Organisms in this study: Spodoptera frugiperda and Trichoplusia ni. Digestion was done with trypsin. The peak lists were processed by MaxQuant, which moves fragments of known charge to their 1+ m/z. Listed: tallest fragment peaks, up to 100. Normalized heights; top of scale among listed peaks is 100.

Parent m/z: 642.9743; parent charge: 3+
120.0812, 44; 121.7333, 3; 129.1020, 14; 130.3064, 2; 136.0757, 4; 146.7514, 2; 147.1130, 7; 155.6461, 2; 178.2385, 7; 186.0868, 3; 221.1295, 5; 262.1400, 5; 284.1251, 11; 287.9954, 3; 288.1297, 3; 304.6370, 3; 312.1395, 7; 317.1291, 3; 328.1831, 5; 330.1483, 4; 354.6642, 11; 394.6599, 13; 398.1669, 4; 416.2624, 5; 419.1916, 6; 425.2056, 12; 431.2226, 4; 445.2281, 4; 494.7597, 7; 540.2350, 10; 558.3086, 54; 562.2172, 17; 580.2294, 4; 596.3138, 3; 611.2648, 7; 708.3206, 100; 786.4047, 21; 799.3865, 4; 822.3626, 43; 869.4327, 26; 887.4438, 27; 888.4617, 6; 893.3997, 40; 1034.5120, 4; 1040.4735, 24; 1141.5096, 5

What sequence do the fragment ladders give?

The precursor at m/z 642.9743 with charge 3+ has a neutral mass of 1925.901 Da.

y ladder (C-terminus first), start = water + proton (19.018):
y1 147.1130: +128.0952 = K
y2 262.1400: +115.0270 = D
y3 425.2056: +163.0656 = Y
y4 540.2350: +115.0294 = D
y5 611.2648: +71.0298 = A
y6 708.3206: +97.0558 = P
y7 822.3626: +114.0420 = N
y8 893.3997: +71.0371 = A
y9 1040.4735: +147.0738 = F
y10 1141.5096: +101.0361 = T
MH+ minus the last y ion: 785.40 = a gap, not read here

b ions in order from the N-terminus, measured from a proton (1.007):
b 445.2281: +444.2208 = a gap, not read here
b 558.3086: +113.0805 = L/I
b 786.4047: +228.0961 = tentatively D + L/I, or E + V, or M + P, or N + N, order unknown
b 887.4438: +101.0391 = T
b 1034.5120: +147.0682 = F

Together the steps give <444.2208>L<228.0961>TFANPADYDK, with each open stretch written as its mass. Leu and Ile weigh the same, so both are written L.

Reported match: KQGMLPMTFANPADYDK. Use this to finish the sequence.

444.2208 = KQGM (calculated 444.215)
228.0961 = PM (calculated 228.093)
Total: 1925.902 Da calculated, 1925.901 Da from the precursor.

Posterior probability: 99%
Peak identities:
ion	m/z
y1	147.1130
y2	262.1400
y3	425.2056
y4	540.2350
y5	611.2648
y6	708.3206
y6++	354.6642
y7	822.3626
y8	893.3997
y9	1040.4735
y10	1141.5096
b4	445.2281
b5	558.3086
b6++	328.1831
b7	786.4047
b8	887.4438
b9	1034.5120
y1-H2O	129.1020
b2-H2O++	120.0812
b8-H2O	869.4327
internal QG	186.0868
internal PAD	284.1251
internal PMT-H2O	312.1395
internal QGM	317.1291
internal PMT	330.1483
internal NPAD	398.1669
internal PADYD	562.2172
immonium Y	136.0757